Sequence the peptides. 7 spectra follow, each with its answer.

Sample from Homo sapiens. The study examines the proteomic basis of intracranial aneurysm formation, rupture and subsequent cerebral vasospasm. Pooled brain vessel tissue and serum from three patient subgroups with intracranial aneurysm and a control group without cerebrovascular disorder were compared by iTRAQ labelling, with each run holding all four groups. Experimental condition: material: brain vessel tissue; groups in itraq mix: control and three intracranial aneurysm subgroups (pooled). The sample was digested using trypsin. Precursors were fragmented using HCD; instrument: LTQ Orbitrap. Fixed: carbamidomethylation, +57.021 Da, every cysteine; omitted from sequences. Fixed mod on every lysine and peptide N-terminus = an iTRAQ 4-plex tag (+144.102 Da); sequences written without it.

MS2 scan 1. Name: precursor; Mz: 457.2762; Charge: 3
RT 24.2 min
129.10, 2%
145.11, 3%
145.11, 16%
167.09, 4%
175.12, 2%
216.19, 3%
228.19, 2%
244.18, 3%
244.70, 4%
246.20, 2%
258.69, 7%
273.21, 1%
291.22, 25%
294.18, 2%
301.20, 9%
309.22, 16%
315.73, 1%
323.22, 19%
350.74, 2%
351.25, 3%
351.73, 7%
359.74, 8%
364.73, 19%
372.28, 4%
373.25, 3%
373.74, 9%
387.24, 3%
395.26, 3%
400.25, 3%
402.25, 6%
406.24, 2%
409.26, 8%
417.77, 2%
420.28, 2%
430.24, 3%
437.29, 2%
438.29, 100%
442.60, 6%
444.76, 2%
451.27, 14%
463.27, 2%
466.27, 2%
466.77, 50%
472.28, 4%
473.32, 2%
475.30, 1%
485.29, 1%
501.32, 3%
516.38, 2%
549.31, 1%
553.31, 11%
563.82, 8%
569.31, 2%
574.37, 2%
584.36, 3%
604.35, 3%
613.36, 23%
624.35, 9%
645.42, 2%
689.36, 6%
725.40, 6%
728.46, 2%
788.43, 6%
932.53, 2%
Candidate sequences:
  VKETADFK - 90%
Mass error: +6.5 ppm; Share of listed intensity explained: 64%; Bonds covered: 7 of 7; Species: Homo sapiens; Order taken from the database: none
Ions assigned: a1 (216.19) | b1 (244.18) | b2++ (258.69) | y1-H2O (273.21) | y1 (291.22) | b3++ (323.22) | b4-H2O++ (364.73) | b4++ (373.74) | b5-H2O++ (400.25) | int KE (402.25) | b5++ (409.26) | y2-H2O (420.28) | y2 (438.29) | precursor-H2O+++ (451.27) | b6++ (466.77) | b2 (516.38) | y3 (553.31) | y7++ (563.82) | y4 (624.35) | b3 (645.42) | y5 (725.40) | b4-H2O (728.46) | b6 (932.53)

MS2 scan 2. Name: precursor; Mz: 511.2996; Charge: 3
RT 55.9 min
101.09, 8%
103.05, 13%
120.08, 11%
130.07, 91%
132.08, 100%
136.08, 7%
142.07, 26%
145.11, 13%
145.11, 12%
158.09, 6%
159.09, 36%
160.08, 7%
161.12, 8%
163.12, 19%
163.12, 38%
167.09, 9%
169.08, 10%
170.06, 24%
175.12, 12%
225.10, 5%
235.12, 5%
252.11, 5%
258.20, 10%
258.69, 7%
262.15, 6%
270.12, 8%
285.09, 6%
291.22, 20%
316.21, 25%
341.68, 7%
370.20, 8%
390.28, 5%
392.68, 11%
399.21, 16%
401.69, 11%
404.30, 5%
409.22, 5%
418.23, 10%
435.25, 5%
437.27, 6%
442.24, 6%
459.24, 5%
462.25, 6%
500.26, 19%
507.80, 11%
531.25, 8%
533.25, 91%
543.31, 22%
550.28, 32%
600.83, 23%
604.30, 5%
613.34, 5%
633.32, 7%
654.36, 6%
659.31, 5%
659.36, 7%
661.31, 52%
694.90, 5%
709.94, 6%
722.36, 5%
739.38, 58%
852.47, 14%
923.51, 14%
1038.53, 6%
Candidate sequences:
  VKDLESLFHR - 90%
Mass error: +0.5 ppm; Share of listed intensity explained: 10%; Bonds covered: 5 of 9; Species: Homo sapiens; Order taken from the database: V1-K2, L4-E5, S6-L7, F8-H9
Ions assigned: imm(F) (120.08) | y1-NH3 (158.09) | y1 (175.12) | b2++ (258.69) | b3++ (316.21) | b5++ (437.27) | y7-H2O++ (442.24) | y3 (459.24) | y8-NH3++ (500.26) | y5 (659.36)

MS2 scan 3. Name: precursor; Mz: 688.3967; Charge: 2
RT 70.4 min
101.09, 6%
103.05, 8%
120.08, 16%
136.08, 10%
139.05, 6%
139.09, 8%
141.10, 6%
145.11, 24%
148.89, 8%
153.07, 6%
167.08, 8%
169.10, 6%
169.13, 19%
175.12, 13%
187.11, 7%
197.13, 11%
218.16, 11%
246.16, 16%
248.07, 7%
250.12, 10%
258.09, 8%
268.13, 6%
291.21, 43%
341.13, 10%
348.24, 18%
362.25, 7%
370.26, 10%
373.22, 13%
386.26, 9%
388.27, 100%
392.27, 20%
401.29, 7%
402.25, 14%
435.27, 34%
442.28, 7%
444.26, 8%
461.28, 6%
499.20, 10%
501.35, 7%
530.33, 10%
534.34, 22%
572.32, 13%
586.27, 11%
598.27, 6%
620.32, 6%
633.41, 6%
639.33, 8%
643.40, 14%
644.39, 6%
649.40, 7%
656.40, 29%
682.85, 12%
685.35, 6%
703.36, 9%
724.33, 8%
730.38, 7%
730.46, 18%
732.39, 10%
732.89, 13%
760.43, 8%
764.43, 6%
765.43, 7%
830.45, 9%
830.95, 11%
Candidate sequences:
  TLM(+15.99)NLGGLAVAR - 90%
Mass error: +1.0 ppm; Share of listed intensity explained: 15%; Bonds covered: 4 of 11; Species: Homo sapiens; Order taken from the database: L2-N4, G6-A11
Ions assigned: tag ion (145.11) | y1 (175.12) | a1 (218.16) | b1 (246.16) | b3-CH4SO (442.28) | b4 (620.32) | y7 (643.40) | precursor-CH4SO++ (656.40)

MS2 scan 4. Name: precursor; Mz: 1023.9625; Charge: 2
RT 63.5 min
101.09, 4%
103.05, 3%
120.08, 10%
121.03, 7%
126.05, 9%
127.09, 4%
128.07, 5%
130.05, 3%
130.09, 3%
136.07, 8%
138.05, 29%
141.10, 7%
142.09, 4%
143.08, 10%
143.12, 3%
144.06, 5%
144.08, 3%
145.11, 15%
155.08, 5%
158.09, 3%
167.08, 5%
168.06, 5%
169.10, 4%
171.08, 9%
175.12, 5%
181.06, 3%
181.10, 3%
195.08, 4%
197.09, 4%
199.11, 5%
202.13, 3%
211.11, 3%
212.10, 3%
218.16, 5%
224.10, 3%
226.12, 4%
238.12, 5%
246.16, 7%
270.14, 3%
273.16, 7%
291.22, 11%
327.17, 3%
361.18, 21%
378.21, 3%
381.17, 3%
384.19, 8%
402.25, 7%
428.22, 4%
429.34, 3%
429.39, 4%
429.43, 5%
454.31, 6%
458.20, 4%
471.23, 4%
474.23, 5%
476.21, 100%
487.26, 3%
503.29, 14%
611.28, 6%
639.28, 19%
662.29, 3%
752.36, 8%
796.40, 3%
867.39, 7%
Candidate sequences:
  TDDYLDQPCYETINR - 99%
Mass error: -0.9 ppm; Share of listed intensity explained: 48%; Bonds covered: 9 of 14; Species: Homo sapiens; Order taken from the database: Q7-E11, I13-N14
Ions assigned: imm(Y) (136.07) | tag ion (145.11) | y1-NH3 (158.09) | y1 (175.12) | a1 (218.16) | int QP (226.12) | b1 (246.16) | b2 (361.18) | y3 (402.25) | b3-H2O (458.20) | b3 (476.21) | y4 (503.29) | a4 (611.28) | b4 (639.28) | b5 (752.36) | b6 (867.39)

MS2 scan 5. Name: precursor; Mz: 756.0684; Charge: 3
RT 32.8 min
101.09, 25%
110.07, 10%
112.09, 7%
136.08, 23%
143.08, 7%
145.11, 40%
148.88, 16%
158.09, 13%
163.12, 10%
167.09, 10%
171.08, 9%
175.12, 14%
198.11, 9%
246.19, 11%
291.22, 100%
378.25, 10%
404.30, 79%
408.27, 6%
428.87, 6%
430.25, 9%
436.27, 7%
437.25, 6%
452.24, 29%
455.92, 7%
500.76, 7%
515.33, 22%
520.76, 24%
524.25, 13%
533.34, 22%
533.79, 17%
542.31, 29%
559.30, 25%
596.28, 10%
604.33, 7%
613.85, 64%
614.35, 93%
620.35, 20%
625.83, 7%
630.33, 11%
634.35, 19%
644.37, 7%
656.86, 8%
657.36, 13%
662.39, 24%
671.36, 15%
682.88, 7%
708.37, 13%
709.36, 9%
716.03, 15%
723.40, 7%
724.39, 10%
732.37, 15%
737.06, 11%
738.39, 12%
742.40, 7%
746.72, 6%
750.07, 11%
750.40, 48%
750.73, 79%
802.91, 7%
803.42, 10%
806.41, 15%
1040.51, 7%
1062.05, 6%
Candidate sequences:
  YSEKEDKYEEEIK - 99%
Mass error: -1.3 ppm; Share of listed intensity explained: 59%; Bonds covered: 9 of 12; Species: Homo sapiens; Order taken from the database: Y1-E3, K4-E5
Ions assigned: imm(Y) (136.08) | tag ion (145.11) | y1 (291.22) | y2 (404.30) | y3-H2O (515.33) | b6++ (520.76) | b3 (524.25) | y3 (533.34) | y7++ (613.85) | y7++ iso1 (614.35) | y4-H2O (644.37) | b7++ (656.86) | b7++ iso1 (657.36) | y4 (662.39) | y8++ (671.36) | b8++ (738.39) | precursor-H2O+++ (750.07) | precursor-NH3+++ (750.40) | precursor-NH3+++ iso1 (750.73) | b9++ (802.91) | b9++ iso1 (803.42) | b6 (1040.51)

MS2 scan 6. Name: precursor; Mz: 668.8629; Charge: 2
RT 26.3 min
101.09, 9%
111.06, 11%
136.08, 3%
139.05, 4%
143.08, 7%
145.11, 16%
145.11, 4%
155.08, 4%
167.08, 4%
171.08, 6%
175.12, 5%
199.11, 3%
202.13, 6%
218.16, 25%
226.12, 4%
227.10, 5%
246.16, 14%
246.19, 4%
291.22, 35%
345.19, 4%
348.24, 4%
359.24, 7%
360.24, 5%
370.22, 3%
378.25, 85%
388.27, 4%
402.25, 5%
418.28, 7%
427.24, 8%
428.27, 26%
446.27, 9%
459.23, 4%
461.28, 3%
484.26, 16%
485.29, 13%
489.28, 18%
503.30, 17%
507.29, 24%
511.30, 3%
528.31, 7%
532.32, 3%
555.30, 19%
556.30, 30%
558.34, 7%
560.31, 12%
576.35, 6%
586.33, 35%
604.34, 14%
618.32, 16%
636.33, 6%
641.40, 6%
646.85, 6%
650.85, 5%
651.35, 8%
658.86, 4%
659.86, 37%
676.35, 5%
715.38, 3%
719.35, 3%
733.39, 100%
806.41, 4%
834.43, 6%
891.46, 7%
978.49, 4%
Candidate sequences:
  TLSGTPEESK - 99%
Mass error: -1.0 ppm; Share of listed intensity explained: 69%; Bonds covered: 9 of 9; Species: Homo sapiens; Order taken from the database: none
Ions assigned: tag ion (145.11) | int TP (199.11) | a1 (218.16) | int PE (227.10) | b1 (246.16) | y1 (291.22) | b2 (359.24) | y2-H2O (360.24) | y2 (378.25) | a3 (418.28) | b3-H2O (428.27) | b3 (446.27) | b4-H2O (485.29) | y3-H2O (489.28) | b4 (503.30) | y3 (507.29) | a5 (576.35) | b5-H2O (586.33) | b5 (604.34) | y4-H2O (618.32) | y4 (636.33) | precursor-H2O++ (659.86) | y5-H2O (715.38) | y5 (733.39) | y6 (834.43) | y7 (891.46) | y8 (978.49)

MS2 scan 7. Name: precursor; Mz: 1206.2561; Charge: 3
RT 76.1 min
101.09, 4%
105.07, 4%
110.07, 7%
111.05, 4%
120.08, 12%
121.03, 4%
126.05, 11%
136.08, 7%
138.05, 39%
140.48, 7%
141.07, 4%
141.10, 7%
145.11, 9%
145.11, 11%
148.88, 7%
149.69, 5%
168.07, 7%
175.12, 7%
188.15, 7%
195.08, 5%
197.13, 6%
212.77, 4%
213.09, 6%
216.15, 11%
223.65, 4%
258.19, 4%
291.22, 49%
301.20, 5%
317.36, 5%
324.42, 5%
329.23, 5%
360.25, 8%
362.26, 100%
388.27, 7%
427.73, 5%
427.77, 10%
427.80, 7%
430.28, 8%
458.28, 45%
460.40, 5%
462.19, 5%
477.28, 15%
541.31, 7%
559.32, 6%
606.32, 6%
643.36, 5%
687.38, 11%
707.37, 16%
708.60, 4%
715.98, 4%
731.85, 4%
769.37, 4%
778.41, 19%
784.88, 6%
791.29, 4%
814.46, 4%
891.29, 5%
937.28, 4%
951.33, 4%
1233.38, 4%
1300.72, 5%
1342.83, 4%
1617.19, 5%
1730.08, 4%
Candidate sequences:
  ALETQM(+15.99)EEM(+15.99)KTQLEELEDELQATEDAK - 90%
Mass error: +2.2 ppm; Share of listed intensity explained: 49%; Bonds covered: 11 of 26; Species: Homo sapiens; Order taken from the database: M6-Q21
Ions assigned: a1 (188.15) | b1 (216.15) | y1 (291.22) | b2 (329.23) | y2 (362.26) | a3 (430.28) | b3 (458.28) | y3 (477.28) | b4-H2O (541.31) | b4 (559.32) | y4 (606.32) | b5 (687.38) | y5 (707.37) | y6 (778.41)